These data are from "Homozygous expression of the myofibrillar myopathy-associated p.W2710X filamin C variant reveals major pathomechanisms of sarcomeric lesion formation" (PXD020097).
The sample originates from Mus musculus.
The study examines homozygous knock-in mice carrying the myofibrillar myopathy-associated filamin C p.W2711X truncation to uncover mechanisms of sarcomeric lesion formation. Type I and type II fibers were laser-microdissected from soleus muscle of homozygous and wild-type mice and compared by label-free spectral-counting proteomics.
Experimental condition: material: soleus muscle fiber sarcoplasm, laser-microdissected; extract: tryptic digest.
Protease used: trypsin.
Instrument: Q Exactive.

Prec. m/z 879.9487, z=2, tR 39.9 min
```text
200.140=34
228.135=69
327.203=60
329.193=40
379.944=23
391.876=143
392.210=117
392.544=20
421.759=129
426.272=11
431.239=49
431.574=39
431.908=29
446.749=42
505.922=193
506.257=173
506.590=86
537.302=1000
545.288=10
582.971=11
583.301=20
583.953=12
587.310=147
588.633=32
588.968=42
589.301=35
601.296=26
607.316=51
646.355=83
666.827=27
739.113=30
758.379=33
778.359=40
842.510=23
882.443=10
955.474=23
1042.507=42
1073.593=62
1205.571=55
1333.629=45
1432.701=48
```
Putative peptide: (cam)-VAVVQYSGQGQQQPGR
Probability: 40%
Precursor neutral mass: 1757.883 Da
Fragment matches:
329.193 → y3
955.474 → y9
1042.507 → y10
1205.571 → y11
1333.629 → y12
1432.701 → y13
228.135 → b2
327.203 → b3
426.272 → b4
537.302 → b5-NH3
200.140 → a2